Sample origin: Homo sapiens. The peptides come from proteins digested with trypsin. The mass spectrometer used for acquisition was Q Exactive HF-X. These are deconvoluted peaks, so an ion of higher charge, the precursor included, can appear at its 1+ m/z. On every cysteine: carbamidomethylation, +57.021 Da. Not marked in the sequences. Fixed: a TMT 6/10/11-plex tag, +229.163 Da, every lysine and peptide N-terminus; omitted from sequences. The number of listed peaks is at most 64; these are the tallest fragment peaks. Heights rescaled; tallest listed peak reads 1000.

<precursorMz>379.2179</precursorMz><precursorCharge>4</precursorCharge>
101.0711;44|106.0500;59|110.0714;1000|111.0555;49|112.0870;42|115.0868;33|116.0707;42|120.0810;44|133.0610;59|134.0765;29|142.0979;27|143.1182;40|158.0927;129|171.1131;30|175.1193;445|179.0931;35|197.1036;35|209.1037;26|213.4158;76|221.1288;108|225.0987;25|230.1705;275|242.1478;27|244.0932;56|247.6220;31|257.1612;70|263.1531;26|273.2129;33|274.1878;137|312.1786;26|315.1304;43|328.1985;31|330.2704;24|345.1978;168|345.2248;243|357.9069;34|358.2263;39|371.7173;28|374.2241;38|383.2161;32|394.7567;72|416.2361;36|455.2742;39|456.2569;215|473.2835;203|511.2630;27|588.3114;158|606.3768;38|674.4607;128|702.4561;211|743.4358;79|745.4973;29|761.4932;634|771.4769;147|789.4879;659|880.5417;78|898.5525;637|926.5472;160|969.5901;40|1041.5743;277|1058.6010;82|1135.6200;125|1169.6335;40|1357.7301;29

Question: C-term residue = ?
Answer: Arginine [R].

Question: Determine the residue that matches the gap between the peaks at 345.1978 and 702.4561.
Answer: The two peaks differ by 357.2583; this matches lysine (K) with a TMT 6/10/11-plex tag, residue mass 357.2579.

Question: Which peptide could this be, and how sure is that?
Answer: DKSHDQAVR, 99%

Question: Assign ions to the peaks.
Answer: immonium Q = 101.0711; immonium H = 110.0714; immonium R-17 = 112.0870; internal AV-28 = 143.1182; y1-17 = 158.0927; internal AV = 171.1131; y1 = 175.1193; internal SH-28 = 197.1036; internal SH = 225.0987; cleaved tag = 230.1705; internal DQ = 244.0932; y2-17 = 257.1612; y2 = 274.1878; internal DQA = 315.1304; y3-17 = 328.1985; b1 = 345.1978; y3 = 345.2248; y4-18 = 455.2742; y4-17 = 456.2569; y4 = 473.2835; y5 = 588.3114; a2 = 674.4607; b2 = 702.4561; a3 = 761.4932; b3-18 = 771.4769; b3 = 789.4879; a4 = 898.5525; b4 = 926.5472; b5 = 1041.5743; b6 = 1169.6335

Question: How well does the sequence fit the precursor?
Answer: The calculated value is m/z 379.2176, and the resulting error is +0.7 ppm.

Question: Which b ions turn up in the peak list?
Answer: b1, b2, b3, b4, b5 and b6.